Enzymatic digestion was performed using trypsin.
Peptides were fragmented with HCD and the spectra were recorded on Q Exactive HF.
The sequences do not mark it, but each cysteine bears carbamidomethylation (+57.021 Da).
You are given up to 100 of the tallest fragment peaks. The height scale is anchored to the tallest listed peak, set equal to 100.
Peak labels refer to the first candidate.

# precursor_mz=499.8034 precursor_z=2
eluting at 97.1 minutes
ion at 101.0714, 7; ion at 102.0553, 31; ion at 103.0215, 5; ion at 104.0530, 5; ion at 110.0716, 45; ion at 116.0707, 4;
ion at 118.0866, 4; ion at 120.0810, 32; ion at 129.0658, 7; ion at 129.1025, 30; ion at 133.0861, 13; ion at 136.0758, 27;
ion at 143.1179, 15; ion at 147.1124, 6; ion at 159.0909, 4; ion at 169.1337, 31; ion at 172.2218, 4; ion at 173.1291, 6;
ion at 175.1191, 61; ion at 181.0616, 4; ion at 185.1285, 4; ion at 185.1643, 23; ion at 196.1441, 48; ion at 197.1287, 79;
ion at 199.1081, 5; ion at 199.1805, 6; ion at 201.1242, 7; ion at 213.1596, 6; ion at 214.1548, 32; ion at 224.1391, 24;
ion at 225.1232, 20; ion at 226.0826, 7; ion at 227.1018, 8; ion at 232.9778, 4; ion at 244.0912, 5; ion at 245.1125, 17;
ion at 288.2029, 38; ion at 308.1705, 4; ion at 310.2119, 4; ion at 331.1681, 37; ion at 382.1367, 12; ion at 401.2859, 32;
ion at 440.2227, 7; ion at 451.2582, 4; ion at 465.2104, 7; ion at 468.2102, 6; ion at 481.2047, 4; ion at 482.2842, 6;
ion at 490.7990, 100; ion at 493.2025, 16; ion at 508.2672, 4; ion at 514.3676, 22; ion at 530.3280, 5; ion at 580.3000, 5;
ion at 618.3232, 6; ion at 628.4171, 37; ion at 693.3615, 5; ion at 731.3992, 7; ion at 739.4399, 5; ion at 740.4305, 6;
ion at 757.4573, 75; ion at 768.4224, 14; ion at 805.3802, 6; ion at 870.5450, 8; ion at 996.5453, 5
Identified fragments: 175.1191 is y(1) +R; 288.2029 is y(2) +L; 401.2859 is y(3) +L; 514.3676 is y(4) +L; 628.4171 is y(5) +N; 757.4573 is y(6) +E; 870.5450 is y(7) +L; 739.4399 is y(6)-H2O; 740.4305 is y(6)-NH3; 224.1391 is b(2)-H2O; 225.1232 is b(2)-NH3; 468.2102 is b(4)-NH3; 580.3000 is b(5)-H2O; 101.0714 is a(1); 214.1548 is a(2); 490.7990 is precursor-H2O^2; 226.0826 is internal EN-H2O; 244.0912 is internal EN; 102.0553 is imm(E)
Sequences that fit:
1) QLENLLLR (prob. 0.99)
Modifications: none
Molecular formula: C44H79N13O13
Theoretical neutral mass: 997.5920 Da
Matched intensity: 46%
Backbone bonds with an ion: 7 of 7
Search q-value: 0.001
Measured neutral mass: 997.592 Da
Residues whose order the peaks leave open: none